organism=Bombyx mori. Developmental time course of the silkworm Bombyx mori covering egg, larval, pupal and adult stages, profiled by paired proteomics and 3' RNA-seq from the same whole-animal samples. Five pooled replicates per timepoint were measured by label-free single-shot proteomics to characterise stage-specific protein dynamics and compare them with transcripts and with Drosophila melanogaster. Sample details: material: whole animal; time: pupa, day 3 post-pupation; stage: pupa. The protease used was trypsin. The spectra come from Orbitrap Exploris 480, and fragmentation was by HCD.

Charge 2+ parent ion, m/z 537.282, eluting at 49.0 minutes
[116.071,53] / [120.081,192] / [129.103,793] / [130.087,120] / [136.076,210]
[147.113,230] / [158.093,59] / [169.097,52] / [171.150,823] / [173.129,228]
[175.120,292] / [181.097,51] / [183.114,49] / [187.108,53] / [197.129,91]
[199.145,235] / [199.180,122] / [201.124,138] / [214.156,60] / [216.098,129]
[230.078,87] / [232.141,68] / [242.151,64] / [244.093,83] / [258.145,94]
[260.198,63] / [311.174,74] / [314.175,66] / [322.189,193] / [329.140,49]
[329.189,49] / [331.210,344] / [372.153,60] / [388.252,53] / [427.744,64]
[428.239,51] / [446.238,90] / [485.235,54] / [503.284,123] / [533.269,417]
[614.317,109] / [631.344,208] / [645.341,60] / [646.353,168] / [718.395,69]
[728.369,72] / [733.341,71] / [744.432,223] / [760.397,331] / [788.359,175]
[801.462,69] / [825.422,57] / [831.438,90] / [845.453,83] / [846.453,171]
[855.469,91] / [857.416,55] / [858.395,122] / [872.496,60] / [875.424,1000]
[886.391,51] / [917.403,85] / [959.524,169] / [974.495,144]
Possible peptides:
  VVDNLSDVGR, probability 99%
Calculated monoisotopic mass: 1072.5513 Da
Intensity explained: 44%
Backbone bonds with an ion: 9 of 9
Order taken from the database: none
Peaks accounted for: [(158.09, "y1-NH3"), (171.15, "a2"), (175.12, "y1"), (199.15, "b2"), (230.08, "internal DN"), (232.14, "y2"), (314.18, "b3"), (331.21, "y3"), (446.24, "y4"), (533.27, "y5"), (646.35, "y6"), (760.40, "y7"), (857.42, "y8-H2O"), (858.40, "y8-NH3"), (875.42, "y8"), (974.50, "y9")]
Probable co-eluting peptide: LSQIQDQLK, charge 2, m/z 536.80; its peaks: y1 147.11, b2 201.12, y2 260.20, y4 503.28, y5 631.34, y6 744.43, y8 959.52